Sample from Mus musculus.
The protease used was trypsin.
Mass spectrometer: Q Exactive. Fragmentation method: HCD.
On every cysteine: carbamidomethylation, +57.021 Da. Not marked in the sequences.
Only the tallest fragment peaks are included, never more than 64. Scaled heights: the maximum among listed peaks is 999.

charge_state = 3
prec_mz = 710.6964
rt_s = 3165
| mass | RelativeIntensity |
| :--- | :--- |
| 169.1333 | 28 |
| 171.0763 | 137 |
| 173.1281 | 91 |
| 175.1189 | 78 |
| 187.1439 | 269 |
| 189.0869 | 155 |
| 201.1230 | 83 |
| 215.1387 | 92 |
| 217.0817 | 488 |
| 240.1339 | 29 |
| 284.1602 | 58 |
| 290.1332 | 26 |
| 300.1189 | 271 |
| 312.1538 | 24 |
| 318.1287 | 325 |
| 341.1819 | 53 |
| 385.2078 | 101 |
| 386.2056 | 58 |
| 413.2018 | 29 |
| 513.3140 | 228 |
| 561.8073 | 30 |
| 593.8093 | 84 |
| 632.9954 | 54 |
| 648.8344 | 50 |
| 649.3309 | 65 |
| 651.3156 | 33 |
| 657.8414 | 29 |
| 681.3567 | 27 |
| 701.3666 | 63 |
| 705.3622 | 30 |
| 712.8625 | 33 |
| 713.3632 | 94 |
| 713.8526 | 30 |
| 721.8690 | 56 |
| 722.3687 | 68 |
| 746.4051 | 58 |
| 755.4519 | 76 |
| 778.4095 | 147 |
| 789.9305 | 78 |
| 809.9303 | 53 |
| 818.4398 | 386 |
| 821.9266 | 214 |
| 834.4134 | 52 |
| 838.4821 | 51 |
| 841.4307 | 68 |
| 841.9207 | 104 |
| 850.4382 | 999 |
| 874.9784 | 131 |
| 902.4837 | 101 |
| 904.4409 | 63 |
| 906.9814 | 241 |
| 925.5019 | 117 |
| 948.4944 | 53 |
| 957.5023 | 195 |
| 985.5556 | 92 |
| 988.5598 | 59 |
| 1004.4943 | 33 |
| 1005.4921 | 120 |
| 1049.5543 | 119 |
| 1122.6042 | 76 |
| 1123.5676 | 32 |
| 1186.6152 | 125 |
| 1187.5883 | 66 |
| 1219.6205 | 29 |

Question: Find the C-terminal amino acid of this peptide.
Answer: That is arginine (R).

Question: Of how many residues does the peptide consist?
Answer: It has 17 residues.

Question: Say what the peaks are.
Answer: 175.12: y1; 513.31: y4; 755.45: y5; 902.48: y6; 1049.55: y7; 1186.62: y8; 593.81: y8++; 657.84: y9++; 721.87: y10++; 778.41: y11++; 821.93: y12++; 850.44: y13++; 906.98: y14++; 957.50: y15++; 217.08: b2; 318.13: b3; 985.56: y7-CH4SO; 561.81: y8-CH4SO++; 649.33: y9-NH3++; 789.93: y12-CH4SO++; 818.44: y13-CH4SO++; 841.43: y13-H2O++; 841.92: y13-NH3++; 874.98: y14-CH4SO++; 925.50: y15-CH4SO++; 948.49: y15-H2O++; 300.12: b3-H2O; 413.20: b4-H2O; 189.09: a2; 290.13: a3; 173.13: internal SI-CO; 187.14: internal TL-CO; 201.12: internal SI; 215.14: internal TL; 386.21: internal GSIQ; 722.37: y10++ M+1

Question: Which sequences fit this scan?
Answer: TDTLGSIQQHFM[Oxidation]K[GG]PLQR
Chance of being right: 0.99